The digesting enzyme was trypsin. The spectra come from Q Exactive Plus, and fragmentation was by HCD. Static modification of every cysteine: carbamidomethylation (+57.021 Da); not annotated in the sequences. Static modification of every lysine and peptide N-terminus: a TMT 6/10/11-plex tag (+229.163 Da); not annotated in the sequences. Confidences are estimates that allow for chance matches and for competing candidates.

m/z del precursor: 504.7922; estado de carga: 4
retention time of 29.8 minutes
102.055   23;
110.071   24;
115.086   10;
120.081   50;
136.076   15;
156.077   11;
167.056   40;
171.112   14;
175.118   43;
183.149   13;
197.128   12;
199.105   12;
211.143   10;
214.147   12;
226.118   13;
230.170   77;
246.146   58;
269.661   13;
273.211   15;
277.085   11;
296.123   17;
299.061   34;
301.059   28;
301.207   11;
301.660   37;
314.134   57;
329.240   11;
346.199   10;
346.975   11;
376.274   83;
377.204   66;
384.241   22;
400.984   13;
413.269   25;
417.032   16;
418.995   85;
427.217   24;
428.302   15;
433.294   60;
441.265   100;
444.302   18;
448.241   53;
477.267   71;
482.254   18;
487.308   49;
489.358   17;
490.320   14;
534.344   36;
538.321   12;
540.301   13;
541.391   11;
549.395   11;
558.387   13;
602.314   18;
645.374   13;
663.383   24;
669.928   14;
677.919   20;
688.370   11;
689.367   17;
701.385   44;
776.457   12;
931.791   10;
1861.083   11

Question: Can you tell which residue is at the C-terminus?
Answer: The residue is lysine (K).

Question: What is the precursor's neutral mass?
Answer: Applying (m/z − 1.00728) × 4 yields 2015.140 Da.

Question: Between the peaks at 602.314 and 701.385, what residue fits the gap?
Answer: Spacing 99.071 -> valine (V), residue mass 99.068.

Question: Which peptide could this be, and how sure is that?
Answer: {"M[+15.9949]PQVPTDLLLETGK": "high"}

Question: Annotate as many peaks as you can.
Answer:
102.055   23 [imm E];
110.071   24 [?];
115.086   10 [?];
120.081   50 [?];
136.076   15 [?];
156.077   11 [?];
167.056   40 [?];
171.112   14 [?];
175.118   43 [?];
183.149   13 [?];
197.128   12 [?];
199.105   12 [?];
211.143   10 [?];
214.147   12 [?];
226.118   13 [?];
230.170   77 [intact tag];
246.146   58 [?];
269.661   13 [?];
273.211   15 [?];
277.085   11 [?];
296.123   17 [PTD-H2O internal];
299.061   34 [?];
301.059   28 [?];
301.207   11 [?];
301.660   37 [?];
314.134   57 [PTD internal];
329.240   11 [?];
346.199   10 [?];
346.975   11 [?];
376.274   83 [y1];
377.204   66 [b1];
384.241   22 [?];
400.984   13 [?];
413.269   25 [?];
417.032   16 [?];
418.995   85 [?];
427.217   24 [PTDL internal];
428.302   15 [?];
433.294   60 [y2];
441.265   100 [?];
444.302   18 [?];
448.241   53 [?];
477.267   71 [?];
482.254   18 [?];
487.308   49 [?];
489.358   17 [?];
490.320   14 [?];
534.344   36 [y3];
538.321   12 [?];
540.301   13 [PTDLL internal];
541.391   11 [?];
549.395   11 [?];
558.387   13 [?];
602.314   18 [b3];
645.374   13 [y4-H2O];
663.383   24 [y4];
669.928   14 [?];
677.919   20 [?];
688.370   11 [?];
689.367   17 [?];
701.385   44 [b4];
776.457   12 [?];
931.791   10 [?];
1861.083   11 [?]

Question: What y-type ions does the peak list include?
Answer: y1, y2, y3 and y4.

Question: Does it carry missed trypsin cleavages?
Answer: The peptide contains none.

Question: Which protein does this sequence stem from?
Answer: Albumin (ALB, P19121), residues 443 to 456.

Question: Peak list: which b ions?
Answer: b1, b3 and b4.